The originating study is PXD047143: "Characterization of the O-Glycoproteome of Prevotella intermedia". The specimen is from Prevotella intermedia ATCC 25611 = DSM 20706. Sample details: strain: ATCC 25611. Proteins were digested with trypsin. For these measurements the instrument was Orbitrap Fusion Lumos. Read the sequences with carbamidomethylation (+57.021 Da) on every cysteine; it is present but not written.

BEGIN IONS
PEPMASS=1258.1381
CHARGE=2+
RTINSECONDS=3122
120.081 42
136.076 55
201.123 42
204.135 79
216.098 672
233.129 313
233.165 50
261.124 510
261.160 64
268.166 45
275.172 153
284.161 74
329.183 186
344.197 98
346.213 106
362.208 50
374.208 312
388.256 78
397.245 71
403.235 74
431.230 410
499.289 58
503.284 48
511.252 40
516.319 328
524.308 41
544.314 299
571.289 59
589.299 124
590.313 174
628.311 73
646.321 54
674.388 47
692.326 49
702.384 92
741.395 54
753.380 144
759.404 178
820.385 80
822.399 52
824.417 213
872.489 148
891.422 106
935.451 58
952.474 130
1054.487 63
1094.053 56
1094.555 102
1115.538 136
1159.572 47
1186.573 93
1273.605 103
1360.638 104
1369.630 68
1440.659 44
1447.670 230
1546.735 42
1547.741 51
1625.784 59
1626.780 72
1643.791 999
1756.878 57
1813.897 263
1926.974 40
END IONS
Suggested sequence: SQIPYIGLPVSSSAYQAYSDIAGK
Est. probability: 50%
Alternative assignments: SQIPYLGLPVSSSAYQAYSDIAGK 50%
I/L variants: identical fragment masses.
Observed mass: 2514.262 Da
Peaks accounted for (first sequence):
y2 204.135
y3 275.172
y4 388.256
y5 503.284
y6 590.313
y7 753.380
y8 824.417
y9 952.474
y10 1115.538
y11 1186.573
y12 1273.605
y13 1360.638
y14 1447.670
y15 1546.735
y16 1643.791
y16(2+) 822.399
y17 1756.878
y18 1813.897
y19 1926.974
y21(2+) 1094.053
b2 216.098
b3 329.183
b5 589.299
b6 702.384
b7 759.404
b8 872.489
y9-NH3 935.451
y16-H2O 1625.784
y16-NH3 1626.780
b5-H2O 571.289
b7-H2O 741.395
a6 674.388
internal PY-CO 233.129
internal PY 261.124
internal GLP 268.166
internal PVS 284.161
internal IPY 374.208
internal LPVS 397.245
internal PYIG 431.230
internal PYIGL 544.314
immonium Y 136.076
y21(2+) iso1 1094.555
y15 iso1 1547.741